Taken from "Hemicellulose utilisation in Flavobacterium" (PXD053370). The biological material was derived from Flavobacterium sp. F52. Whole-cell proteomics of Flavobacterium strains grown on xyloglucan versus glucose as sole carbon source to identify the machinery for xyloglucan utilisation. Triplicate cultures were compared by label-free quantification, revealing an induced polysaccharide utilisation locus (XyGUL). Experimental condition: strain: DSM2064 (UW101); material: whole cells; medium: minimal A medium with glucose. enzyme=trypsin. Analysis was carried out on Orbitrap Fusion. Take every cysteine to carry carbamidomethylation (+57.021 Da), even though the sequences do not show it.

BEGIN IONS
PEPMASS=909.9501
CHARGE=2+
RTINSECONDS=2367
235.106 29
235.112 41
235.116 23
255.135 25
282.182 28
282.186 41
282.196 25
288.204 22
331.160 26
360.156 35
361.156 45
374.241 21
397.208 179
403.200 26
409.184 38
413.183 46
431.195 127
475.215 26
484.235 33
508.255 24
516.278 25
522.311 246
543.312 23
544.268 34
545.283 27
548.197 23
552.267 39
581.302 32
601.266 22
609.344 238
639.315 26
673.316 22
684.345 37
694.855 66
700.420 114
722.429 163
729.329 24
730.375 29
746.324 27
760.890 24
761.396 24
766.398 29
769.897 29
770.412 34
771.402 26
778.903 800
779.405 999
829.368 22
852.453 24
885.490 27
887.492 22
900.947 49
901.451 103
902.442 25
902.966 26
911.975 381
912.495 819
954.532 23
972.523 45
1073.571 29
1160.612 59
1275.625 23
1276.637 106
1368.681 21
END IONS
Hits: {"DFPAIDSTSYLSPHLR": "50%", "DFPALDSTSYLSPHLR": "50%"}
These differ only by I and L, which have the same mass.
Annotation (best match):
288.20 → y2 +LR
522.31 → y4 +PH
609.34 → y5 +S
722.43 → y6 +L
885.49 → y7 +Y
972.52 → y8 +S
1073.57 → y9 +T
1160.61 → y10 +S
1275.63 → y11 +D
694.86 → y12++ +I
730.38 → y13++ +A
778.90 → y14++ +P
852.45 → y15++ +F
360.16 → b3 +DFP
431.20 → b4 +A
544.27 → b5 +I
746.32 → b7 +DS
769.90 → y14-H2O++
413.18 → b4-H2O
829.37 → b8-H2O
235.11 → a2
516.28 → a5
900.95 → prec-H2O++
901.45 → prec-NH3++
282.18 → PAI internal
397.21 → PAID internal
484.24 → PAIDS internal
779.41 → y14++ isotope